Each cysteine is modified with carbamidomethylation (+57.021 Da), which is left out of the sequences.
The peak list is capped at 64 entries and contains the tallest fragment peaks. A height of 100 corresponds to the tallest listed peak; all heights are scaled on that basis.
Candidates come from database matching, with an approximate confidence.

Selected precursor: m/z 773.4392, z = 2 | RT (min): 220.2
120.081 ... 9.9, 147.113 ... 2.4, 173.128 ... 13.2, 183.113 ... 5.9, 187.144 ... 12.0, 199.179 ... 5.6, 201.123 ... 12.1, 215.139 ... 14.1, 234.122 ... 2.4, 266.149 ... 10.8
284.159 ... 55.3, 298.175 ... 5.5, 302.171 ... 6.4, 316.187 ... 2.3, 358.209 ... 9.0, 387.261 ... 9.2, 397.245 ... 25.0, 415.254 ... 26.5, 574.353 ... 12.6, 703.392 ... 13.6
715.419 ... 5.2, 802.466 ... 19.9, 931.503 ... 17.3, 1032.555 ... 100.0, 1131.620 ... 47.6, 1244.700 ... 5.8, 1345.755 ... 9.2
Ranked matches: {"VTTLVTEVESNLLK": "99%"}
Molecular formula: C68H120N16O24 | Matched intensity: 91% | Protein: Protein phosphatase CheZ (cheZ, Q88EW3) | Position in protein: 186-199
Fragment annotation:
120.081 ... 9.9 [unknown], 147.113 ... 2.4 [y1], 173.128 ... 13.2 [a2], 183.113 ... 5.9 [b2-H2O], 187.144 ... 12.0 [internal TL-CO], 199.179 ... 5.6 [unknown], 201.123 ... 12.1 [b2], 215.139 ... 14.1 [internal TL], 234.122 ... 2.4 [unknown], 266.149 ... 10.8 [unknown]
284.159 ... 55.3 [b3-H2O], 298.175 ... 5.5 [internal TTL-H2O], 302.171 ... 6.4 [b3], 316.187 ... 2.3 [internal TTL], 358.209 ... 9.0 [unknown], 387.261 ... 9.2 [a4], 397.245 ... 25.0 [b4-H2O], 415.254 ... 26.5 [b4], 574.353 ... 12.6 [y5], 703.392 ... 13.6 [y6]
715.419 ... 5.2 [unknown], 802.466 ... 19.9 [y7], 931.503 ... 17.3 [y8], 1032.555 ... 100.0 [y9], 1131.620 ... 47.6 [y10], 1244.700 ... 5.8 [y11], 1345.755 ... 9.2 [y12]

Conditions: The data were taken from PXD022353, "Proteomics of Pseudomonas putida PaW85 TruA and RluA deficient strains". The sample under study is from Pseudomonas putida KT2440. Sample conditions: strain: PaW85 (KT2440 isogenic); material: whole cells; genotype: wild type; medium: M9 glucose + casamino acids; time: mid-log phase. Digestion of the proteins employed trypsin. The experiment used LTQ Orbitrap XL as its mass spectrometer.